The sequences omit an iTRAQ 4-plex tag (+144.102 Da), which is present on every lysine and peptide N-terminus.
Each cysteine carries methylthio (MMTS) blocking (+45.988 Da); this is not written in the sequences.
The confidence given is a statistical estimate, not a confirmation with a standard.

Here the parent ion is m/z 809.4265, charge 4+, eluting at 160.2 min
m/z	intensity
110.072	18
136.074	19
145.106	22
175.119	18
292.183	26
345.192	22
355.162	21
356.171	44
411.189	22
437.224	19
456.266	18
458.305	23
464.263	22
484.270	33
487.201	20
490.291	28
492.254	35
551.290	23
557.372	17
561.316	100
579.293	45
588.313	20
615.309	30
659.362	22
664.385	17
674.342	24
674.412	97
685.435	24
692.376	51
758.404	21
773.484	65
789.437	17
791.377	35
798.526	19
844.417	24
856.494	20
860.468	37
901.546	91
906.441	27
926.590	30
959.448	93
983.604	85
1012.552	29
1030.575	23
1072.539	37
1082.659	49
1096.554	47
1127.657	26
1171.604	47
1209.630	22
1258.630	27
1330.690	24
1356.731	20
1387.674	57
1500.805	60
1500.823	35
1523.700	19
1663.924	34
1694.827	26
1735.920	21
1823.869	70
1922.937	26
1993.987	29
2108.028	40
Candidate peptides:
  GPGQMTGADIVSEHGIEVANPEQVIATLTR 99%
Modified residues: only the fixed ones; Chemical formula: C135[13C]3H228N39[15N]O47S; Explained intensity: 43%; Source protein: DNA-directed RNA polymerase subunit alpha (rpoA, A0A2W1K6M9); Location: 105-134; Neutral mass: 3233.677 Da; Residues the ladder does not order: G1-Q4, T6-A8, H14-G15, I25-A26, T27-T29
Ions assigned: 110.072 -> imm. H | 175.119 -> y1 | 355.162 -> int(PEQ) | 484.270 -> b4 | 490.291 -> y4 | 615.309 -> b5 | 674.412 -> y6 | 773.484 -> y7 | 791.377 -> b15²⁺ | 844.417 -> b8 | 901.546 -> y8 | 959.448 -> b9 | 1030.575 -> y9 | 1072.539 -> b10 | 1127.657 -> y10 | 1171.604 -> b11 | 1258.630 -> b12 | 1387.674 -> b13 | 1694.827 -> b16 | 1823.869 -> b17 | 1922.937 -> b18 | 1993.987 -> b19 | 2108.028 -> b20

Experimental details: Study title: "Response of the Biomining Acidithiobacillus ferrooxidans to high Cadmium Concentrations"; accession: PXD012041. Sample organism: Acidithiobacillus ferrooxidans ATCC 53993. The sample: strain: ATCC 53993; material: cells; itraq mix: control (114), adapted to 100 mM CdSO4 (115), 60 min shock in 75 mM CdSO4 (116). Protein digestion was performed with trypsin. Instrument for these spectra: TripleTOF 5600.